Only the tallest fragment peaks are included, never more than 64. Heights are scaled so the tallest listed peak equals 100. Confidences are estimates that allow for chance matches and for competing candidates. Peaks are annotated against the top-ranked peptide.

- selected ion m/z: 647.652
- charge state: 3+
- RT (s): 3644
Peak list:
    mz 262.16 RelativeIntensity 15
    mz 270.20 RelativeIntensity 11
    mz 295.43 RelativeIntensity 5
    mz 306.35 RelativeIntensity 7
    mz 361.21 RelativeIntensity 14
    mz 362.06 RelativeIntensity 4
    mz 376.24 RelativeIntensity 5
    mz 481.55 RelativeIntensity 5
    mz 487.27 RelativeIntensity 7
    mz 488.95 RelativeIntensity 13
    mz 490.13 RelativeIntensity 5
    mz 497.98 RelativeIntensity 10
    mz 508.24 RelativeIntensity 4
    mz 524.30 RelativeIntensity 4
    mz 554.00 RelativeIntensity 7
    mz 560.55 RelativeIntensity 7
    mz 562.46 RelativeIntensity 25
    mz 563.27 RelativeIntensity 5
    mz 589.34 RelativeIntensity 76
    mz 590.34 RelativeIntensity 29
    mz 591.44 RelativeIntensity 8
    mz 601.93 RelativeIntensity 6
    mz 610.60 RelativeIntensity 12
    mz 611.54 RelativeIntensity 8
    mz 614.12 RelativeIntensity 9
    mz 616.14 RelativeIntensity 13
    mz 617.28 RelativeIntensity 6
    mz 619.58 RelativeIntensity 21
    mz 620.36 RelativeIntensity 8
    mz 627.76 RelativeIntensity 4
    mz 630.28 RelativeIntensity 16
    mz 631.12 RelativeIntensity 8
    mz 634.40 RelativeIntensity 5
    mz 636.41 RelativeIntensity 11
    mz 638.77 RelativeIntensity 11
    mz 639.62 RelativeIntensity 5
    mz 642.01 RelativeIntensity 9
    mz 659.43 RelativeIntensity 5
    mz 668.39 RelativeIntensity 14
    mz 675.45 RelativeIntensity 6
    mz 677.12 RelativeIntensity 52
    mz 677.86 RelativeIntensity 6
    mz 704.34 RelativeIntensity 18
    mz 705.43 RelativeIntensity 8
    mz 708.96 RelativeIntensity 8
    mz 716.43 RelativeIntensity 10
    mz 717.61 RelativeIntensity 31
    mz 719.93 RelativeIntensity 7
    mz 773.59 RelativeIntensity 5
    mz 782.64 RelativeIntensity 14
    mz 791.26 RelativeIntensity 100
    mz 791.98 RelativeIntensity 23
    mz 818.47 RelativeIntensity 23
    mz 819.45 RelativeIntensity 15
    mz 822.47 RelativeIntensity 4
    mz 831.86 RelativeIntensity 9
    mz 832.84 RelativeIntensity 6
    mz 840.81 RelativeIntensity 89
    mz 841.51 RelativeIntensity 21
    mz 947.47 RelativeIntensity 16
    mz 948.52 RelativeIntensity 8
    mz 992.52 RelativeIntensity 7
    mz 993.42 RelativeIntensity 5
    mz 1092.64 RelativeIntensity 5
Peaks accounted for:
306.35: y(2) +MR
589.34: y(5) +PSV
704.34: y(6) +D
947.47: y(8) +EN
717.61: y(10)^2 +EK[TMT6plex]
791.26: y(11)^2 +F
840.81: y(12)^2 +V
614.12: y(13)^3 +C[Carbamidomethyl]
262.16: b(2) +TC[Carbamidomethyl]
361.21: b(3) +V
508.24: b(4) +F
497.98: b(6)^2 +EK[TMT6plex]
562.46: b(7)^2 +E
619.58: b(8)^2 +N
677.12: b(9)^2 +D
610.60: b(8)-H2O^2
716.43: b(10)-H2O^2
818.47: y(7) or b(12)^2
642.01: parent-H2O^3
362.06: b(3) iso1
590.34: y(5) iso1
705.43: y(6) iso1
948.52: y(8) iso1
ID: TC[Carbamidomethyl]VFEK[TMT6plex]ENDPSVMR 99%
Modifications: carbamidomethylation on C2 and a TMT 6/10/11-plex tag on K6 | Molecular formula: C79[13C]4H134N21[15N]O27S2 | Explained intensity: 63% | Bonds covered: 9 of 13 | Protein: Acetyl-CoA carboxylase 1 (ACACA, Q13085) | Position in protein: 742-755 | Precursor neutral mass: 1939.934 Da | Order not shown by the fragments: E5-K6, P10-V12, M13-R14

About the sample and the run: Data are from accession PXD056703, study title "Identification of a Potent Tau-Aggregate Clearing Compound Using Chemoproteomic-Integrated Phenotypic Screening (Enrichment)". Sample source (organism): Homo sapiens. Live SH-SY5Y cells treated with probe (5 µM) ± competitor (25 µM) 30 min; lysis, CuAAC click to biotin-azide, MeOH/CHCl3 precipitation, reduction/alkylation, streptavidin enrichment, on-bead trypsin digestion, TMT labelling, fractionation; Orbitrap Fusion Lumos. The sample: strain: SH-SY5Y; material: cell lysate; extract: streptavidin enrichment of probe-labelled proteins. Digested with trypsin. The measurements used Orbitrap Fusion Lumos as the mass spectrometer and CID for fragmentation. Expect fragment mass errors of up to 0.5 m/z.